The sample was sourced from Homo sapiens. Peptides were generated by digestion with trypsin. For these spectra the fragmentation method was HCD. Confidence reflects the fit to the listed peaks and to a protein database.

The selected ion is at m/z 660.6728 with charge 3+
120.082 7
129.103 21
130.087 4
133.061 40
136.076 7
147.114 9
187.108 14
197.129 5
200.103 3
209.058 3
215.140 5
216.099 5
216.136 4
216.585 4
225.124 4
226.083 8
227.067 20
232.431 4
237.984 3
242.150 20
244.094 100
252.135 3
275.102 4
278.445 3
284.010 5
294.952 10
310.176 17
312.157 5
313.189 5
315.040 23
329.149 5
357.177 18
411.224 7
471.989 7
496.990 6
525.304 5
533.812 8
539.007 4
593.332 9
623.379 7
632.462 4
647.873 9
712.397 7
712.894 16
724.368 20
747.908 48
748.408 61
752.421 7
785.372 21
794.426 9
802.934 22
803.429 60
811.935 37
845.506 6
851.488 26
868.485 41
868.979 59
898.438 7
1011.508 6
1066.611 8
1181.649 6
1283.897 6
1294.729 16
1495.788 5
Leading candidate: DQIQAELDSKVEVLTYK isolated at M+1
ID confidence: 0.85
Modified residues: none
Elemental formula: C87H143N21O31
Calculated mass: 1978.0259 Da
Matched intensity: 75%
Cleavages seen: 13 of 16
Organism: Homo sapiens
Stretches of unproven order: D1-Q2, S9-K10, V13-L14
Marked peaks:
120.082 7 ?
129.103 21 y1-18
130.087 4 y1-17
133.061 40 ?
136.076 7 Y immonium
147.114 9 y1
187.108 14 ?
197.129 5 int. LT-18
200.103 3 int. QA
209.058 3 ?
215.140 5 int. LT
216.099 5 a2
216.136 4 int. SK
216.585 4 ?
225.124 4 ?
226.083 8 b2-18
227.067 20 b2-17
232.431 4 ?
237.984 3 ?
242.150 20 int. QI
244.094 100 b2
252.135 3 ?
275.102 4 ?
278.445 3 ?
284.010 5 ?
294.952 10 ?
310.176 17 y2
312.157 5 ?
313.189 5 int. IQA
315.040 23 ?
329.149 5 int. QAE
357.177 18 b3
411.224 7 y3
471.989 7 ?
496.990 6 ?
525.304 5 y9-17^2+
533.812 8 y9^2+
539.007 4 ?
593.332 9 ?
623.379 7 y5
632.462 4 ?
647.873 9 y11^2+
712.397 7 y12^2+
712.894 16 y12^2+ 13C
724.368 20 ?
747.908 48 y13^2+
748.408 61 y13^2+ 13C
752.421 7 y6
785.372 21 ?
794.426 9 ?
802.934 22 y14-18^2+
803.429 60 y14-17^2+
811.935 37 y14^2+
845.506 6 ?
851.488 26 y7
868.485 41 y15^2+
868.979 59 y15^2+ 13C
898.438 7 ?
1011.508 6 ?
1066.611 8 y9
1181.649 6 y10
1283.897 6 ?
1294.729 16 y11
1495.788 5 ?